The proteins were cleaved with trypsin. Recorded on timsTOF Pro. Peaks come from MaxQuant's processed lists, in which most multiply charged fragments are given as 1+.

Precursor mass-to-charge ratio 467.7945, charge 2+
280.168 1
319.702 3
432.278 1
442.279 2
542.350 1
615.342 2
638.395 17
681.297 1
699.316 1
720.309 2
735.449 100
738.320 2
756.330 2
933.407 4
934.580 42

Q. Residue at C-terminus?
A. It is arginine (R).

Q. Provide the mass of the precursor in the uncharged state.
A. By the relation M = (m/z − 1.00728) × 2, M is 933.574 Da.

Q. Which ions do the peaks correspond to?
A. y4 (442.279), y6 (638.395), y6++ (319.702), y7 (735.449), y8++ (432.278), b3-NH3 (280.168), precursor (934.580)

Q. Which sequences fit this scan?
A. AKPPVGPLR (99%)

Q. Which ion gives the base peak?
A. Ion: y7. m/z: 735.449. Corresponds to the last 7 residues (PPVGPLR), charge 1+.